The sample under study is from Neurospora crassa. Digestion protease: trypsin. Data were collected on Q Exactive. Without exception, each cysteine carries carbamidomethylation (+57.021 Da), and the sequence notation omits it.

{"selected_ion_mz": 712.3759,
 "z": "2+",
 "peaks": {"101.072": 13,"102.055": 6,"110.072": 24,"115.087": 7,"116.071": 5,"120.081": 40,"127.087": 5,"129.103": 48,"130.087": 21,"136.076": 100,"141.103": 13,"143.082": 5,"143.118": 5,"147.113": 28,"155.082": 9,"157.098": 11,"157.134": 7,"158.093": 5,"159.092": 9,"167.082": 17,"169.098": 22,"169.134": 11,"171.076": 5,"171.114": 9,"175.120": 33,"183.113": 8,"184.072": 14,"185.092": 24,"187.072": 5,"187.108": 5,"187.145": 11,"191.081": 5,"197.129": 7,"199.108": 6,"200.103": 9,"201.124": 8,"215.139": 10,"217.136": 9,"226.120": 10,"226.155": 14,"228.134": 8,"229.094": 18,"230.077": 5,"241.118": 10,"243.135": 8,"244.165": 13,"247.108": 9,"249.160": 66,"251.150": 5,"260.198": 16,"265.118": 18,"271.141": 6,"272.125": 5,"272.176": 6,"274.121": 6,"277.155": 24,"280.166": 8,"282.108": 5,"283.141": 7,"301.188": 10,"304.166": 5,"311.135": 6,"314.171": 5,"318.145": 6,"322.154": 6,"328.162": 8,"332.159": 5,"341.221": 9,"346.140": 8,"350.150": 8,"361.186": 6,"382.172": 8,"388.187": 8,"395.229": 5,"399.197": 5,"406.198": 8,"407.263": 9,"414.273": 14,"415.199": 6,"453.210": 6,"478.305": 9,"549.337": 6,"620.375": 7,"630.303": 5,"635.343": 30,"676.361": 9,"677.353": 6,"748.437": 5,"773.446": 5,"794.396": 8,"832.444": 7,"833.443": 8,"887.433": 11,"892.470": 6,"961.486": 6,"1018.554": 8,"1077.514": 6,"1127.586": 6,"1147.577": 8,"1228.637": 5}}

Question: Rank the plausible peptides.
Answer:
- YLEAAQQAAAFIK - probable

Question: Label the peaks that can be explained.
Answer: y1 (147.113), y2 (260.198), y3 (407.263), y4 (478.305), y5 (549.337), y6 (620.375), y7 (748.437), y10 (1018.554), b2 (277.155), b3 (406.198), y1-H2O (129.103), y1-NH3 (130.087), b3-H2O (388.187), a2 (249.160), AAQ internal (271.141), EAA internal (272.125), LEA internal (314.171), AQQ internal (328.162), AAAF internal (361.186), AAQQ internal (399.197), imm Q (101.072), imm E (102.055), imm F (120.081), imm Y (136.076)

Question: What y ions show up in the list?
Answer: y1, y2, y3, y4, y5, y6, y7 and y10.

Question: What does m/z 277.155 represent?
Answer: For m/z 277.155, the assignment is b2: the first 2 residues (YL), charge 1+.

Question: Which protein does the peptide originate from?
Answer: DUF255 domain-containing protein (NCU09980, Q7S094), residues 618 to 630.